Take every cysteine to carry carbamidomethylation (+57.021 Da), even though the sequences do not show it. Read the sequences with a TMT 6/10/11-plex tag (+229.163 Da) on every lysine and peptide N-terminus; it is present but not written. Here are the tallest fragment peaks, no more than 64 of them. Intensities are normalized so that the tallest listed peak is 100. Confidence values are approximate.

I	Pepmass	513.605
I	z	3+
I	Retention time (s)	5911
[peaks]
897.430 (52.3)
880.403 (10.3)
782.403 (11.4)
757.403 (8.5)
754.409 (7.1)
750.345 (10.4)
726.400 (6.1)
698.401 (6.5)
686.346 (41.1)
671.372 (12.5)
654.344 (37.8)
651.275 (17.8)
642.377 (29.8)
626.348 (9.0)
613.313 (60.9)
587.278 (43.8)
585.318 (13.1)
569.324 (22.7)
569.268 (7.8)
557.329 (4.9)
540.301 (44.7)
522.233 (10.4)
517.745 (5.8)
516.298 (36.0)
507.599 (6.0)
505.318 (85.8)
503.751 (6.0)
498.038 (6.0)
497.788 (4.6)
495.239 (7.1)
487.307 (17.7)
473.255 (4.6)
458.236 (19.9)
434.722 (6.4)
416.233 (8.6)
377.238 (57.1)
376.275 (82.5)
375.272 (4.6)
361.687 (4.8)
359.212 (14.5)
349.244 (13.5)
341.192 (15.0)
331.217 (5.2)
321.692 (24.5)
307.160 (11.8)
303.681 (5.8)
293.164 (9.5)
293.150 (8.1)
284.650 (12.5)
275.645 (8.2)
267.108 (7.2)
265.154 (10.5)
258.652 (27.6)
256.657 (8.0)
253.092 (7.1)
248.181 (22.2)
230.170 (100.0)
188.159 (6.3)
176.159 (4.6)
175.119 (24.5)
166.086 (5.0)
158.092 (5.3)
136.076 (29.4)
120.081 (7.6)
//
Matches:
1. FYNQDHEK: 99%
Mods: only the fixed ones
Formula: C64[13C]8H105N15[15N]2O20
Calculated monoisotopic mass: 1537.7931 Da
Matched intensity: 54%
Backbone bonds with an ion: 7 of 7
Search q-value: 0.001
Observed mass: 1537.793 Da
Labelled peaks:
120.081,immonium F
136.076,immonium Y
230.170,whole tag
253.092,internal-DH
267.108,internal-HE
321.692,y(3)++
349.244,a(1)
376.275,y(1)
377.238,b(1)
434.722,y(5)-NH3++
487.307,y(2)-H2O
505.318,y(2)
507.599,precursor-H2O+++
517.745,b(6)++
540.301,b(2)
626.348,a(3)
642.377,y(3)
654.344,b(3)
754.409,a(4)
757.403,y(4)
782.403,b(4)
880.403,b(5)-NH3
897.430,b(5)

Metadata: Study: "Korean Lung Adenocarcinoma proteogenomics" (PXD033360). Species of origin: Homo sapiens. The sample: material: lung tissue; clinical group: never-smoker lung adenocarcinoma without EGFR or ALK alteration; extract: tryptic peptides, high-pH reversed-phase fraction, global proteome; fraction: 18. The digestion used trypsin. Instrument: Q Exactive, HCD.